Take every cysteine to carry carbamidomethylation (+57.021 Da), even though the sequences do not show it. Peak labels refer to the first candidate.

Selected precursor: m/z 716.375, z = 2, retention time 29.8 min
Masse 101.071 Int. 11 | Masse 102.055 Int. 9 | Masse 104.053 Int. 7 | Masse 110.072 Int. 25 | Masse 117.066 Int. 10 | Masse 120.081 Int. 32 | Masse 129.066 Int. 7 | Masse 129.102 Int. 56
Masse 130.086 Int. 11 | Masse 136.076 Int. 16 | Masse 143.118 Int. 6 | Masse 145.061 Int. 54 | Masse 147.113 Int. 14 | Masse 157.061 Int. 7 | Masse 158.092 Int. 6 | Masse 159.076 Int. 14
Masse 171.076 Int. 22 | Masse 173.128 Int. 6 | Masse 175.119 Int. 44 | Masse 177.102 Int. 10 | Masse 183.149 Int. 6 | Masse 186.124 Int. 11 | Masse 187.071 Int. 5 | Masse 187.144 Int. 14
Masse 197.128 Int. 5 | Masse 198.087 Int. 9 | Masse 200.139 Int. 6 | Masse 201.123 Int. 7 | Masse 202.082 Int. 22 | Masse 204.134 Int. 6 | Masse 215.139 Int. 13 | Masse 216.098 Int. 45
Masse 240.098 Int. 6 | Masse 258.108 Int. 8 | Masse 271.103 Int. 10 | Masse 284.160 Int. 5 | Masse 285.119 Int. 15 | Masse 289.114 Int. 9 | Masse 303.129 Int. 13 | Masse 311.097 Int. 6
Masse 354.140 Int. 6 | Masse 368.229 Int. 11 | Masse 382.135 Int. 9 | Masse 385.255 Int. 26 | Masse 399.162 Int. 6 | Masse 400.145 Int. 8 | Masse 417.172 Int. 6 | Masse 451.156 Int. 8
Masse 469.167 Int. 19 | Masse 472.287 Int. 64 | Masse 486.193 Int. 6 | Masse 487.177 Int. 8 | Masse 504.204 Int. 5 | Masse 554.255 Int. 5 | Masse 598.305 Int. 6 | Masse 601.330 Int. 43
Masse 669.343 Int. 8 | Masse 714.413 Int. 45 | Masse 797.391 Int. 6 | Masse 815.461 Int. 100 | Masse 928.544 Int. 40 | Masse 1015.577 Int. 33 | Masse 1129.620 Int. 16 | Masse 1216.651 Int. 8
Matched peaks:
- y1 +R, 175.119
- y3 +PL, 385.255
- y4 +S, 472.287
- y5 +E, 601.330
- y6 +L, 714.413
- y7 +T, 815.461
- y8 +L, 928.544
- y9 +S, 1015.577
- y10 +N, 1129.620
- y11 +S, 1216.651
- b2 +SG, 145.061
- b3 +A, 216.098
- b4 +S, 303.129
- b5 +N, 417.172
- b6 +S, 504.204
- y1-17, 158.092
- y3-17, 368.229
- b3-18, 198.087
- b4-18, 285.119
- b5-18, 399.162
- b5-17, 400.145
- b6-18, 486.193
- b6-17, 487.177
- a2, 117.066
- internal-GA-28, 101.071
- internal-GA, 129.066
- internal-AS, 159.076
- internal-SL-28, 173.128
- internal-LT-28, 187.144
- internal-LT-18, 197.128
- internal-SL, 201.123
- internal-SN, 202.082
- internal-LT, 215.139
- internal-SNS-18, 271.103
- internal-SNS, 289.114
- Imm-E, 102.055
Call: SGASNSLTLESPLR
Reliability: 0.99
Mods: none
Molecular formula: C59H102N18O23
Cleavages seen: 11 of 13
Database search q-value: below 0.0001
Organism: Aliivibrio salmonicida
Precursor neutral mass: 1430.735 Da

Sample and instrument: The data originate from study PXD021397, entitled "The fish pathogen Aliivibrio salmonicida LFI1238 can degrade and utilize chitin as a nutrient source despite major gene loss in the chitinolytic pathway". Material from Aliivibrio salmonicida LFI1238 was analysed. Sample conditions: strain: LFI1238; medium: minimal medium with 1% beta-chitin as sole carbon source; time: mid-exponential phase. Digestion was done with trypsin. The mass spectrometer used was Q Exactive, with HCD as the fragmentation method.